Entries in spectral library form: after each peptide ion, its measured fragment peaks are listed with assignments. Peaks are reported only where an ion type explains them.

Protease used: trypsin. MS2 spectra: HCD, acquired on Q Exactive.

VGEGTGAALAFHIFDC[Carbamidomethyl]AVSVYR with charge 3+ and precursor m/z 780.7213
169.061=6 <internal GE-H2O>
175.119=18 <y1>
185.128=8 <internal AL>
187.071=36 <internal GE>
198.087=6 <internal GTG-H2O>
200.103=9 <internal GAA>
216.098=4 <internal GTG>
223.155=10 <internal HI-CO>
230.113=5 <internal TGA>
244.092=27 <internal GEG>
251.150=10 <internal HI>
256.165=9 <internal AAL>
257.139=4 <internal FH-CO>
258.144=8 <a3>
285.134=16 <internal FH>
301.150=5 <internal TGAA>
313.187=6 <internal GAAL>
321.155=7 <y2-NH3>
327.203=4 <internal AALA>
338.181=13 <y2>
343.160=6 <b4>
345.140=7 <internal GEGT>
356.171=16 <internal AFH>
398.218=7 <internal FHI>
426.198=9 <b5-H2O>
437.250=6 <y3>
469.255=11 <internal LAFH>
524.282=33 <y4>
547.274=5 <b12-H2O 2+>
554.255=4 <b7-H2O>
623.351=14 <y5>
683.831=21 <y11 2+>
694.388=12 <y6>
757.365=10 <y12 2+>
792.883=10 <y13 2+>
793.386=12 <y13 2+ iso1>
849.426=13 <y14 2+>
854.417=51 <y7>
884.946=18 <y15 2+>
885.446=23 <y15 2+ iso1>
920.463=8 <y16 2+>
948.975=24 <y17 2+>
969.445=31 <y8>
999.500=8 <y18 2+>
999.999=12 <y18 2+ iso1>
1019.006=4 <y19-H2O 2+>
1019.504=7 <y19-NH3 2+>
1028.009=21 <y19 2+>
1092.532=5 <y20 2+>
1112.035=4 <y21-H2O 2+>
1112.538=8 <y21-NH3 2+>
1116.513=100 <y9>
1121.041=17 <y21 2+>
1121.542=28 <y21 2+ iso1>
1229.598=62 <y10>
1366.657=52 <y11>
1513.725=31 <y12>
1584.762=23 <y13>
1697.846=7 <y14>
Probability correct: 0.99

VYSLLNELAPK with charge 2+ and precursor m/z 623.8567
86.097=51 <immonium L/I>
87.056=2 <immonium N>
102.055=2 <immonium E>
129.102=11 <y1-H2O>
130.086=5 <y1-NH3>
136.076=100 <immonium Y>
147.113=11 <y1>
173.128=17 <internal SL-CO>
199.180=2 <internal LL-CO>
201.123=8 <internal SL>
223.108=3 <internal YS-CO>
226.155=5 <y2-H2O>
227.175=2 <internal LL>
228.134=5 <internal LN>
235.144=68 <a2>
244.092=6 <internal NE>
244.165=32 <y2>
251.102=5 <internal YS>
263.139=20 <b2>
314.207=2 <internal SLL>
315.202=14 <y3>
332.160=12 <b3-H2O>
346.176=3 <internal YSL-H2O>
350.171=9 <b3>
357.176=10 <internal LNE>
364.186=2 <internal YSL>
428.214=5 <internal NELA>
428.286=5 <y4>
445.244=1 <b4-H2O>
470.260=3 <internal LLNE>
557.329=2 <y5>
671.372=10 <y6>
784.455=13 <y7>
897.540=5 <y8>
984.571=23 <y9>
1147.636=3 <y10>
Probability correct: 0.99